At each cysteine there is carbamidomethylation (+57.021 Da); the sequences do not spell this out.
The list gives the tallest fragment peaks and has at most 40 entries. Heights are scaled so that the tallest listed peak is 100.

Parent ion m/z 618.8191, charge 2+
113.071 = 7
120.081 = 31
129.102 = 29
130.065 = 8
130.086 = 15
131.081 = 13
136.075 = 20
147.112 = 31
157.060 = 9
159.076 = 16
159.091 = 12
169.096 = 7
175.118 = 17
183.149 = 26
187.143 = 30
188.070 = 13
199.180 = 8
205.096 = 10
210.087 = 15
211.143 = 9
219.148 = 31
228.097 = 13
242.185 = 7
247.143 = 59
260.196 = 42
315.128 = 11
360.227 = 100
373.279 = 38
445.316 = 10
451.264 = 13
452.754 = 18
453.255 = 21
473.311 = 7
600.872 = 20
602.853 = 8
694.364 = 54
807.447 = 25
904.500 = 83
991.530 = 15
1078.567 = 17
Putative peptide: ASSSPLGWYIR [near certain, 99%]
Formula: C57H85N15O16
Precursor mass error: -5.0 ppm
Matched intensity: 35%
Backbone bonds with an ion: 7 of 10
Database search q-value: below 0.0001
Precursor neutral mass: 1235.624 Da
Annotation: 131.081 a(2); 136.075 immonium Y; 159.076 b(2); 159.091 immonium W; 175.118 y(1); 228.097 b(3)-H2O; 315.128 b(4)-H2O; 451.264 y(3); 452.754 y(7)^2; 694.364 y(5); 807.447 y(6); 904.500 y(7); 991.530 y(8); 1078.567 y(9)

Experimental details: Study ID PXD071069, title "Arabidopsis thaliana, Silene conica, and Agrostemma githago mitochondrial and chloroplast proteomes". The sample: organism: Arabidopsis thaliana; strain: Col-0; material: purified chloroplasts from rosette leaves; time: about 9 weeks after sowing; medium: potting mix, short day (10 h light); extract: PreOmics iST lysis, S-trap tryptic digest. The digesting enzyme was trypsin. Peptides were fragmented with HCD and the spectra were recorded on Q Exactive HF.